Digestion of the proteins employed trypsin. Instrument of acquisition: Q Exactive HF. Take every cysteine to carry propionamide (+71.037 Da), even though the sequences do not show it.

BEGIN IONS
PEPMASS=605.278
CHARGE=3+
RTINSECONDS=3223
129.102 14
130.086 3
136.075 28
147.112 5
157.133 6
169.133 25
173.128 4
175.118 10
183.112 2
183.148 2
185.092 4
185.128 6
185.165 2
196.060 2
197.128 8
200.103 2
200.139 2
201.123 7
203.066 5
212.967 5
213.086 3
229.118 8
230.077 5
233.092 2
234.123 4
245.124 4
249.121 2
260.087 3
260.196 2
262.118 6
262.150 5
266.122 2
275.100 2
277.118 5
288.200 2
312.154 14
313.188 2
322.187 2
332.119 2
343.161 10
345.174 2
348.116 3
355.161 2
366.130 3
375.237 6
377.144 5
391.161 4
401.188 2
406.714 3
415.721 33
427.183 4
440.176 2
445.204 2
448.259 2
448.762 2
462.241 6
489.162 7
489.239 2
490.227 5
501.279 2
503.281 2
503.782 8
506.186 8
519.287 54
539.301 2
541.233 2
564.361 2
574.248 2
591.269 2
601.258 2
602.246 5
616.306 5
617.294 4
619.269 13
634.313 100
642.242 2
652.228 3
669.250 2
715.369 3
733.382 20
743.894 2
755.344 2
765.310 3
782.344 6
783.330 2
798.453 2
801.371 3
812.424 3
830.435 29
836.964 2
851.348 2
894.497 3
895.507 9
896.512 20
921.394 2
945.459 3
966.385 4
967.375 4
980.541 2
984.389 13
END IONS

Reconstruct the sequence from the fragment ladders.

The precursor at m/z 605.278 with charge 3+ has a neutral mass of 1812.812 Da.

y series, read from the C-terminus, starting from water plus a proton (19.018):
y1 175.118: +156.100 = R
y2 262.150: +87.032 = S
y3 375.237: +113.087 = L/I
y5 519.287: +144.050 = a gap that could be G + S
y6 634.313: +115.026 = D
y7 733.382: +99.069 = V
y8 830.435: +97.053 = P
y9 945.459: +115.024 = D
Last y ion to MH+: 868.36 = an unread stretch

b ladder, starting at 1.007 for a proton, read from the N-terminus:
b2 229.118: +228.111 = a gap that could be D + L/I, or E + V, or M + P
b3 343.161: +114.043 = N
b4 490.227: +147.066 = F
b5 619.269: +129.042 = E
b ion 984.389: +365.120 = an unread stretch

From b 619.269, y 945.459 and the neutral mass: 250.10 = a gap that could be S + Y

From these steps alone: <228.111>NFE<250.10>DPVD<144.050>LSR. Read L as L or I.

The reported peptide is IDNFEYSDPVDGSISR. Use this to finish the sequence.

ID weighs 228.111, for the gap of 228.111.
YS weighs 250.095, for the gap of 250.10.
GS weighs 144.053, for the gap of 144.050.
Whole peptide: calculated 1812.817 Da, measured 1812.812.

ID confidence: 0.99
Peak identities: 136.075 -> Imm-Y; 169.133 -> PV-28 internal; 175.118 -> y_1; 185.092 -> DP-28 internal; 197.128 -> PV internal; 201.123 -> a_2; 203.066 -> SD internal; 213.086 -> DP internal; 229.118 -> b_2; 230.077 -> DN internal; 234.123 -> NF-28 internal; 245.124 -> y_2-17; 249.121 -> FE-28 internal; 260.087 -> DGS internal; 262.118 -> NF internal; 262.150 -> y_2; 277.118 -> FE internal; 312.154 -> DPV internal; 343.161 -> b_3; 345.174 -> GSIS internal; 348.116 -> YSD-18 internal; 366.130 -> YSD internal; 375.237 -> y_3; 377.144 -> DNF internal; 391.161 -> NFE internal; 406.714 -> y_8-18^2; 415.721 -> y_8^2; 427.183 -> DPVD internal; 490.227 -> b_4; 501.279 -> y_5-18; 506.186 -> DNFE internal; 519.287 -> y_5; 601.258 -> b_5-18; 602.246 -> b_5-17; 616.306 -> y_6-18; 619.269 -> b_5; 634.313 -> y_6; 715.369 -> y_7-18; 733.382 -> y_7; 765.310 -> b_6-17; 812.424 -> y_8-18; 830.435 -> y_8; 851.348 -> b_7-18; 945.459 -> y_9; 966.385 -> b_8-18; 984.389 -> b_8